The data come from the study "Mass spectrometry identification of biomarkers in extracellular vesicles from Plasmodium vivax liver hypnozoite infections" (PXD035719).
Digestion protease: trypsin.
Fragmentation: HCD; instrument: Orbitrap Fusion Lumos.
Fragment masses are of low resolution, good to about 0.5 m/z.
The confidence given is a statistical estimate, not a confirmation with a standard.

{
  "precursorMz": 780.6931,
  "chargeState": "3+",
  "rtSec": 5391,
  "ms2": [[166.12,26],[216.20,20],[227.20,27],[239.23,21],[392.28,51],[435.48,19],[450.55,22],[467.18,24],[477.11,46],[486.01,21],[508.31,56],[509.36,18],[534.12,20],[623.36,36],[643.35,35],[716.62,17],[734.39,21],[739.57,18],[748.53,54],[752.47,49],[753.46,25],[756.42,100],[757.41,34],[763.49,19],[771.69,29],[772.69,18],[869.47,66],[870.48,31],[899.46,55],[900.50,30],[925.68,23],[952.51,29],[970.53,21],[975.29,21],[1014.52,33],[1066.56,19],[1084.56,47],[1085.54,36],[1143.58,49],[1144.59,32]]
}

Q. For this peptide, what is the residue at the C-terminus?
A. Residue: phenylalanine (F).

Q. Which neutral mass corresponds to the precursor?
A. Result 2339.057 Da; calc: (m/z − 1.00728) × 3.

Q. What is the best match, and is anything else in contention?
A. THSDSDILTNIEDPSSHVPEF
Est. probability: 99%
Also possible: none found

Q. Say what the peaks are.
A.
mz,ion
166.12,y1+
239.23,b2+
392.28,y3+
435.48,b8++
450.55,y8++
486.01,b9++
643.35,b6+
756.42,b7+
757.41,b7+ M+1
869.47,b8+
870.48,b8+ M+1
899.46,y8+
900.50,y8+ M+1
925.68,b17++
952.51,b9-H2O+
970.53,b9+
975.29,b18++
1014.52,y9+
1066.56,b10-H2O+
1084.56,b10+
1085.54,b10+ M+1
1143.58,y10+
1144.59,y10+ M+1